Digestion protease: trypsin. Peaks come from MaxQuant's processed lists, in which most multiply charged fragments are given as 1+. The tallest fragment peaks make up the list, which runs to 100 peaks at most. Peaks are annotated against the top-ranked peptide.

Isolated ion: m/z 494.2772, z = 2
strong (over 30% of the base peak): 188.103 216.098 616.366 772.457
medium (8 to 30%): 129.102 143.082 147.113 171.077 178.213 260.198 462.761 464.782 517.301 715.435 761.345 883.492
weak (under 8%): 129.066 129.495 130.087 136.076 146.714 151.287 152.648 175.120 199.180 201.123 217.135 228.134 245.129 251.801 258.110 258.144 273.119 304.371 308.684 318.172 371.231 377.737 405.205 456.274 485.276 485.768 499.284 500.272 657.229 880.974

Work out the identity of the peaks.
ion	m/z
y1 +K	147.113
y2 +I	260.198
y4 +QE	517.301
y5 +V	616.366
y5^2+	308.684
y6 +V	715.435
y7 +G	772.457
b2 +NT	216.098
b3 +G	273.119
y1-H2O	129.102
y1-NH3	130.087
y3-H2O	371.231
y4-H2O	499.284
y4-NH3	500.272
a2	188.103
precursor-H2O^2+	485.276
precursor-NH3^2+	485.768
internal VQ	228.134
internal QE	258.110
internal TGV	258.144

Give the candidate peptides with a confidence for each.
{"NTGVVQEIK": 0.99}

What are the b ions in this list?
b2 and b3.

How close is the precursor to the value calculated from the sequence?
From the calculated m/z, 494.2771, an error of +0.2 ppm follows.